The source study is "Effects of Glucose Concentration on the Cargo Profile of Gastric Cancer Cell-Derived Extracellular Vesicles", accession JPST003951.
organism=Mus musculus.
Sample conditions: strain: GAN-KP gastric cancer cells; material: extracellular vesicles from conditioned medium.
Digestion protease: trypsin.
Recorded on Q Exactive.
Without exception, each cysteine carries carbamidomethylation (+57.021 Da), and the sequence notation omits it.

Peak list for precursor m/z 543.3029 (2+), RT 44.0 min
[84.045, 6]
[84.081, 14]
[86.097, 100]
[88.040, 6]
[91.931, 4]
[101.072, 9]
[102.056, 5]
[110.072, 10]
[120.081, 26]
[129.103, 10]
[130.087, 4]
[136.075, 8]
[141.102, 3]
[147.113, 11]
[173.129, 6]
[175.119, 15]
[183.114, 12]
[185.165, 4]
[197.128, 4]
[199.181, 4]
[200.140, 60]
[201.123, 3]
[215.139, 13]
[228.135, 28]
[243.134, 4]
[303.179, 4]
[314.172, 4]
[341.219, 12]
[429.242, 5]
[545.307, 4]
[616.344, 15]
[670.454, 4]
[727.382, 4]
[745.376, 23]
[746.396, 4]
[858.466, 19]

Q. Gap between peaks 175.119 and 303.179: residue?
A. Observed difference: 128.060. Matching residue: glutamine (Q). Residue mass: 128.059.

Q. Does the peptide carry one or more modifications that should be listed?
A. Modifications to report: none.

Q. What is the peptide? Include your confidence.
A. NLLEALEQR
Certainty: very strong

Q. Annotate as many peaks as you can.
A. immonium L/I at 86.097; a2 at 200.140; b2 at 228.135; y7 at 858.466; y5 at 616.344; y1 at 175.119; int(LE-CO) at 215.139; b3 at 341.219; immonium Q at 101.072; immonium E-H2O at 84.045; immonium E at 102.056; int(LE) at 243.134; y6-H2O at 727.382; y4 at 545.307; int(LEA) at 314.172; y2 at 303.179

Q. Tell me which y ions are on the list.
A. y1, y2, y4, y5 and y7.

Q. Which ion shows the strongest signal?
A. At m/z 86.097: immonium L/I, corresponding to the immonium ion of leucine or isoleucine.